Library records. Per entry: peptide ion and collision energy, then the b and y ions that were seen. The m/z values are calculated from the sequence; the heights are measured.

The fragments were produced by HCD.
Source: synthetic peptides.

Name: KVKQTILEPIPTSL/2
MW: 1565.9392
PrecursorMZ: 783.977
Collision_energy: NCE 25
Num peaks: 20
219.134 5 y2
228.171 1 b2
320.182 3 y3
356.266 1 b3
417.234 100 y4
484.324 1 b4
519.321 5 b9^2
575.863 7 b10^2
585.372 2 b5
624.390 3 b11^2
627.371 11 y6
674.914 6 b12^2
698.456 5 b6
718.430 6 b13^2
756.414 4 y7
811.540 9 b7
869.498 1 y8
940.583 17 b8
1037.635 1 b9
1150.719 65 b10

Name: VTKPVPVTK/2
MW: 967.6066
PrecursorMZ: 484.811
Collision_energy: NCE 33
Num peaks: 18
147.113 8 y1
201.123 9 b2
248.160 18 y2
311.700 3 b6^2
320.705 3 y6^2
329.218 2 b3
347.229 2 y3
384.753 20 y7^2
426.271 7 b4
435.276 6 y8^2
444.282 85 y4
525.340 4 b5
543.350 5 y5
622.392 7 b6
640.403 100 y6
721.461 2 b7
768.498 18 y7
869.545 6 y8

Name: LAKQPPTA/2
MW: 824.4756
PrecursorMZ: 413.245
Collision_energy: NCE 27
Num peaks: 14
185.128 38 b2
191.103 11 y2
269.671 10 b5^2
288.155 18 y3
313.223 4 b3
318.197 10 b6^2
368.721 13 b7^2
385.208 100 y4
441.282 25 b4
513.267 5 y5
538.335 21 b5
641.362 65 y6
712.399 63 y7
736.435 3 b7

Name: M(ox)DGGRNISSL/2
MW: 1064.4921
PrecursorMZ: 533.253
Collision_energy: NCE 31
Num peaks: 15
132.102 52 y1
219.134 100 y2
263.070 33 b2
306.166 15 y3
324.132 13 b6^2
380.674 27 b7^2
424.190 23 b8^2
467.706 7 b9^2
647.257 39 b6
746.416 16 y7
760.341 48 b7
803.437 76 y8
847.373 59 b8
918.464 37 y9
934.405 32 b9